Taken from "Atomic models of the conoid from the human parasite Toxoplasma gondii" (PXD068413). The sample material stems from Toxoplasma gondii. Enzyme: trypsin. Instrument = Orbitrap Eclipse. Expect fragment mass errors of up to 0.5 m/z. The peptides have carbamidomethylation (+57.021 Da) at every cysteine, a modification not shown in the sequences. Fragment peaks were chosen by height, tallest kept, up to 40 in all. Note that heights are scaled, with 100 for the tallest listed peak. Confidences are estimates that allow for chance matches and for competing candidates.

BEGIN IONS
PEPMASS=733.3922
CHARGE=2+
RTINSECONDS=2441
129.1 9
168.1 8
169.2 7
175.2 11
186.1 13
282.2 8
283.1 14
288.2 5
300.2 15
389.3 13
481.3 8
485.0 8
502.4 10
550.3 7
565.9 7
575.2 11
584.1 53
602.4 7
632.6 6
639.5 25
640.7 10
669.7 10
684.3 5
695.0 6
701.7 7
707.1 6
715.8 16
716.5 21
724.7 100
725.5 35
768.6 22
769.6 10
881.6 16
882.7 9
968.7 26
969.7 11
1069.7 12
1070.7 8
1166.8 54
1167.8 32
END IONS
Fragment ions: 175.2 -> y1; 288.2 -> y2; 389.3 -> y3; 502.4 -> y4; 639.5 -> y5; 768.6 -> y6; 881.6 -> y7; 968.7 -> y8; 485.0 -> y8++; 1069.7 -> y9; 1166.8 -> y10; 584.1 -> y10++; 669.7 -> y12++; 186.1 -> b2; 300.2 -> b3; 168.1 -> b2-H2O; 282.2 -> b3-H2O; 283.1 -> b3-NH3; 481.3 -> b5-NH3; 724.7 -> precursor-H2O++; 769.6 -> y6 isotope; 882.7 -> y7 isotope; 969.7 -> y8 isotope; 1070.7 -> y9 isotope; 1167.8 -> y10 isotope
Top hit: QGNPTSLEHLTIR
Confidence in the match: 99%
Calculated monoisotopic mass: 1464.7685 Da | Precursor mass error: +0.9 ppm | Backbone bonds with an ion: 12 of 12 | Organism: Toxoplasma gondii | Residues whose order the peaks leave open: none